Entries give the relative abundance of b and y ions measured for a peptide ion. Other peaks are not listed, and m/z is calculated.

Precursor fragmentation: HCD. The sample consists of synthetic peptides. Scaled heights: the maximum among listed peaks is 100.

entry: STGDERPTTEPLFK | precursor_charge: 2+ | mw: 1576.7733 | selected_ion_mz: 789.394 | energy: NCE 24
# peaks
#1 (609.330,100) y10++
#2 (1074.470,70) b10+
#3 (504.318,62) y4+
#4 (1284.607,39) b12+
#5 (294.181,38) y2+
#6 (586.265,24) b11++
#7 (1431.675,21) b13+
#8 (642.807,19) b12++
#9 (147.113,17) y1+
#10 (716.341,15) b13++
#11 (646.279,12) b6+
#12 (932.509,11) y8+
#13 (544.809,9) y9++
#14 (633.361,4) y5+
#15 (945.427,4) b9+
#16 (745.878,4) y13++

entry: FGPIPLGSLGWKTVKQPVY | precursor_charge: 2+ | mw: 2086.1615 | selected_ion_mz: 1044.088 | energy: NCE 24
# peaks
#1 (836.975,100) y15++
#2 (953.551,99) b18++
#3 (378.202,80) y3+
#4 (855.490,78) b16++
#5 (415.234,34) b4+
#6 (1672.942,34) y15+
#7 (942.043,24) y17++
#8 (506.261,21) y4+
#9 (302.150,19) b3+
#10 (1709.974,19) b16+
#11 (634.356,17) y5+
#12 (962.567,13) y8+
#13 (1581.915,12) b15+
#14 (625.371,12) b6+
#15 (1205.668,11) y10+
#16 (904.017,10) b17++
#17 (882.508,10) b9+
#18 (1453.820,9) b14+
#19 (939.530,9) b10+
#20 (1462.805,8) y13+
#21 (970.554,8) y18++
#22 (834.472,7) y7+
#23 (682.392,6) b7+
#24 (1125.609,5) b11+
#25 (281.150,5) y2+
#26 (791.461,5) b15++
#27 (1318.752,4) y11+
#28 (1148.646,4) y9+
#29 (1253.704,3) b12+
#30 (769.424,3) b8+
#31 (733.424,3) y6+
#32 (512.287,3) b5+
#33 (1405.784,3) y12+
#34 (1354.752,2) b13+
#35 (731.906,2) y13++

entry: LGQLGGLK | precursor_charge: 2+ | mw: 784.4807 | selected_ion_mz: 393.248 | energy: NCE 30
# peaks
#1 (672.404,100) y7+
#2 (374.240,30) y4+
#3 (487.324,30) y5+
#4 (147.113,19) y1+
#5 (171.113,16) b2+
#6 (615.382,13) y6+
#7 (244.166,10) y5++
#8 (299.171,9) b3+
#9 (317.218,9) y3+
#10 (260.197,5) y2+
#11 (526.298,5) b6+
#12 (469.277,2) b5+

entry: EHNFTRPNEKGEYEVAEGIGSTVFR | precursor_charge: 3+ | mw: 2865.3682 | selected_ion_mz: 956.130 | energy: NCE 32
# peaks
#1 (1036.542,100) y10+
#2 (836.462,78) y8+
#3 (267.109,57) b2+
#4 (965.505,54) y9+
#5 (666.357,52) y6+
#6 (1135.611,41) y11+
#7 (1300.641,34) y23++
#8 (866.390,24) b14++
#9 (915.924,22) b15++
#10 (1264.653,21) y12+
#11 (779.441,19) y7+
#12 (785.369,18) b6+
#13 (720.337,18) b12++
#14 (381.152,16) b3+
#15 (801.868,15) b13++
#16 (1125.507,14) b9+
#17 (1243.619,13) y22++
#18 (1015.964,12) b17++
#19 (609.336,12) y5+
#20 (1427.717,12) y13+
#21 (175.119,11) y1+
#22 (951.442,10) b16++
#23 (322.187,8) y2+
#24 (1613.781,8) y15+
#25 (871.441,7) y16++
#26 (1044.474,7) b18++
#27 (1170.085,7) y21++
#28 (655.815,7) b11++
#29 (1101.016,6) b19++
#30 (1253.602,6) b10+
#31 (996.465,6) b8+
#32 (528.220,6) b4+
#33 (627.305,5) b10++
#34 (1439.666,4) b12+
#35 (1119.561,4) y20++
#36 (1310.624,4) b11+
#37 (629.268,4) b5+
#38 (1041.510,4) y19++

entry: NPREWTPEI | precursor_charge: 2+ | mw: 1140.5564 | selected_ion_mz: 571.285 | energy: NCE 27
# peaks
#1 (784.374,100) b6+
#2 (358.197,70) y3+
#3 (1010.469,28) b8+
#4 (683.326,14) b5+
#5 (441.217,13) b7++
#6 (132.102,13) y1+
#7 (505.738,6) b8++
#8 (459.245,5) y4+
#9 (497.247,3) b4+

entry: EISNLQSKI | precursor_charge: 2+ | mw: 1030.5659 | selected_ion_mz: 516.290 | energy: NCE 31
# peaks
#1 (789.446,100) y7+
#2 (260.197,64) y2+
#3 (347.229,43) y3+
#4 (588.372,31) y5+
#5 (243.134,29) b2+
#6 (475.287,28) y4+
#7 (132.102,22) y1+
#8 (702.414,14) y6+

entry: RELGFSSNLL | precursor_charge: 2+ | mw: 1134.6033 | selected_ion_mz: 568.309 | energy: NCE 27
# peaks
#1 (891.432,100) b8+
#2 (502.762,30) b9++
#3 (603.325,24) b5+
#4 (1004.516,19) b9+
#5 (690.357,17) b6+
#6 (777.389,13) b7+
#7 (245.186,11) y2+
#8 (132.102,9) y1+
#9 (446.220,8) b8++
#10 (345.682,6) b6++
#11 (456.257,5) b4+
#12 (399.235,4) b3+
#13 (286.151,2) b2+
#14 (359.229,1) y3+
#15 (533.293,1) y5+
#16 (302.166,1) b5++
#17 (389.198,1) b7++

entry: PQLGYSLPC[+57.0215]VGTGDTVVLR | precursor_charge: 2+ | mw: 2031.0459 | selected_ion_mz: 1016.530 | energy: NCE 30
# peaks
#1 (1273.657,100) y12+
#2 (226.119,49) b2+
#3 (339.203,26) b3+
#4 (917.505,22) y9+
#5 (759.404,18) b7+
#6 (1473.773,17) y14+
#7 (587.388,15) y5+
#8 (559.287,13) b5+
#9 (396.224,12) b4+
#10 (175.119,11) y1+
#11 (1386.741,11) y13+
#12 (646.320,9) b6+
#13 (1693.858,7) y16+
#14 (1176.604,6) y11+
#15 (637.332,4) y12++
#16 (288.203,4) y2+
#17 (1806.942,4) y17+
#18 (1115.555,3) b10+
#19 (968.004,3) y18++
#20 (387.271,2) y3+

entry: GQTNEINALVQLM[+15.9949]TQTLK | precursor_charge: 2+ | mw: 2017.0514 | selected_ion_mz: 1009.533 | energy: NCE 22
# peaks
#1 (978.529,100) y8+
#2 (1375.761,100) y12+
#3 (1077.597,81) y9+
#4 (1190.681,61) y10+
#5 (1488.845,52) y13+
#6 (850.470,39) y7+
#7 (1040.537,36) b10+
#8 (1261.718,34) y11+
#9 (147.113,30) y1+
#10 (737.386,26) y6+
#11 (941.469,26) b9+
#12 (828.385,25) b8+
#13 (1281.680,23) b12+
#14 (590.351,22) y5+